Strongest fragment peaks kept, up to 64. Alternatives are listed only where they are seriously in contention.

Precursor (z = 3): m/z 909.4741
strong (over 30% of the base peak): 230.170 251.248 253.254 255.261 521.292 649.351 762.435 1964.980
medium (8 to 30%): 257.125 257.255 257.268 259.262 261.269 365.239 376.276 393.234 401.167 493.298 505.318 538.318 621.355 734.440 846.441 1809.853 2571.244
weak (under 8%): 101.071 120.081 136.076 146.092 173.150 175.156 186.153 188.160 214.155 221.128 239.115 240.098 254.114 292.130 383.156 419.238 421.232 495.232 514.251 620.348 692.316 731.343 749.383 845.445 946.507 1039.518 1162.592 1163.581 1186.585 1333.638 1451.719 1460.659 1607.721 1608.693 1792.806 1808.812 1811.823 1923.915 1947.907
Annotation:
376.276: y1 +K(tmt)
505.318: y2 +E
620.348: y3 +N(deam)
749.383: y4 +E
846.441: y5 +P
1964.980: y15
393.234: b1 +(tmt)-Y
521.292: b2 +Q
649.351: b3 +Q
762.435: b4 +L
1162.592: b8
1186.585: y8-17
365.239: a1
493.298: a2
621.355: a3
734.440: a4
401.167: int PSSE
514.251: int PSSEI
101.071: Imm-Q
120.081: Imm-F
136.076: Imm-Y
230.170: tag ion
Ranked matches:
- (tmt)-YQQLPSSEITFSNRPEN(deam)EK(tmt) 0.99
Calculated monoisotopic mass: 2725.3965 Da; Mass error: +1.5 ppm; Explained intensity: 49%; Cleavages seen: 10 of 18; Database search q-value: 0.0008; Stretches of unproven order: P5-E8, I9-R14

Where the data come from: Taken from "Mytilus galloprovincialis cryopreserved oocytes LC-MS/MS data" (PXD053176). The analysed material came from Mytilus galloprovincialis. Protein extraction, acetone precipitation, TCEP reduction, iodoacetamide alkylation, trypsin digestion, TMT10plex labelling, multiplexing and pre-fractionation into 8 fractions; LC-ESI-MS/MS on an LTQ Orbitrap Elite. Experimental condition: material: oocytes; multiplexed conditions: seawater control, DMSO 1.5 M, ethylene glycol 1.5 M, each cryoprotectant with flash freezing or monitored slow freezing; fraction: 4. Digest: trypsin. MS instrument: LTQ Orbitrap Elite.